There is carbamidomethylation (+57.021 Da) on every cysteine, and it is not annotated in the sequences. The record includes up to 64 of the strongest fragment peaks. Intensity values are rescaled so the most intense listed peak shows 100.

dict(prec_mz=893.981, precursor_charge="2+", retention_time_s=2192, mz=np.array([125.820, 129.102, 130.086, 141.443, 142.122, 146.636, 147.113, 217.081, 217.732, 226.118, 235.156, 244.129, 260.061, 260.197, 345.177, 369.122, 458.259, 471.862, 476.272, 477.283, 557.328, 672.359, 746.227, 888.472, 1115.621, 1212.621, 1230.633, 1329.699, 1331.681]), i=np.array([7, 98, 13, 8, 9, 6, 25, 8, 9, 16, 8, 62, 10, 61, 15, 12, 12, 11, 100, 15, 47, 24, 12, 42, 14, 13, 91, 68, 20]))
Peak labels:
- 147.113: y1 +K
- 260.197: y2 +I
- 476.272: y4 +SE
- 888.472: y8
- 1230.633: y11 +DNL
- 1329.699: y12 +V
- 458.259: b4
- 557.328: b5 +V
- 672.359: b6 +D
- 1212.621: b11
- 129.102: y1-18
- 130.086: y1-17
- 217.081: int TD
- 244.129: int DK
- 345.177: int TDK
Top hit: ITDKVDNLNQAVSEIK
Confidence: near certain, 99%
Alternatives: nothing close
Modified residues: none; Chemical formula: C76H131N21O28; Theoretical neutral mass: 1785.9472 Da; Bonds covered: 8 of 15; Species: Helicobacter pylori

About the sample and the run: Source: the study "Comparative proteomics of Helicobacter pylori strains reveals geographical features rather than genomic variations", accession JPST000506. Sample conditions: organism: Helicobacter pylori. The peptides come from proteins digested with trypsin.